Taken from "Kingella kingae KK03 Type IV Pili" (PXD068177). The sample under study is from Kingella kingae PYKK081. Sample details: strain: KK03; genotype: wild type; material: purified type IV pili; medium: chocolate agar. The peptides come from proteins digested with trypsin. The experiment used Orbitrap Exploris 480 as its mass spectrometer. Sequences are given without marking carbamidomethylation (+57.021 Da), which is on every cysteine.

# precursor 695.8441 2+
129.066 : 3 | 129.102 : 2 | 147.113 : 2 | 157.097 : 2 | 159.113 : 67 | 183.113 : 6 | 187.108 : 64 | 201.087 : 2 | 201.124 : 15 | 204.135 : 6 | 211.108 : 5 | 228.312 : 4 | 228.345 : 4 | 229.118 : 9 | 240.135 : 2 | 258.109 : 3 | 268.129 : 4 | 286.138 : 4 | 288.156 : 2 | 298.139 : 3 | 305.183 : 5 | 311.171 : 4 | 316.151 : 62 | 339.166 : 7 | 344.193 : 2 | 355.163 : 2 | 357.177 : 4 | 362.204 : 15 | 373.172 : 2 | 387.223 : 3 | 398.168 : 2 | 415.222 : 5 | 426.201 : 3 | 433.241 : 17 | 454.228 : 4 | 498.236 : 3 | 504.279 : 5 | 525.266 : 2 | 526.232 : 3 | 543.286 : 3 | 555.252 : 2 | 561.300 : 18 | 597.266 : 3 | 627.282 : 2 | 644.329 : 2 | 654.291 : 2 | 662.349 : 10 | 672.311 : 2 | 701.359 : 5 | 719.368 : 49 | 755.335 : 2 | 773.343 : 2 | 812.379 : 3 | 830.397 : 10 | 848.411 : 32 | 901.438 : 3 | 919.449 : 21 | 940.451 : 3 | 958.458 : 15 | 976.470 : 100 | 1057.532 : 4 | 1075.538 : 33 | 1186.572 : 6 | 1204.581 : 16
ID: SVEVGAEGTGAAGTGK
Assignment confidence: almost certain
Formula: C56H95N17O24 | Calculated monoisotopic mass: 1389.6736 Da | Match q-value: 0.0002 | Protein's organism: Kingella kingae | Residues the ladder does not order: S1-V2
Assigned peaks:
* 147.11 = y1
* 204.14 = y2
* 305.18 = y3
* 362.20 = y4
* 433.24 = y5
* 504.28 = y6
* 561.30 = y7
* 662.35 = y8
* 719.37 = y9
* 848.41 = y10
* 919.45 = y11
* 976.47 = y12
* 1075.54 = y13
* 1204.58 = y14
* 187.11 = b2
* 316.15 = b3
* 415.22 = b4
* 830.40 = b9
* 129.10 = y1-H2O
* 344.19 = y4-H2O
* 701.36 = y9-H2O
* 901.44 = y11-H2O
* 1057.53 = y13-H2O
* 1186.57 = y14-H2O
* 298.14 = b3-H2O
* 454.23 = b5-H2O
* 525.27 = b6-H2O
* 812.38 = b9-H2O
* 159.11 = a2
* 288.16 = a3
* 387.22 = a4
* 129.07 = internal GA
* 157.10 = internal VG
* 201.09 = internal AE
* 201.12 = internal VE-CO
* 211.11 = internal VE-H2O
* 229.12 = internal VE
* 258.11 = internal GAE
* 268.13 = internal EVG-H2O
* 286.14 = internal EVG
* 357.18 = internal EVGA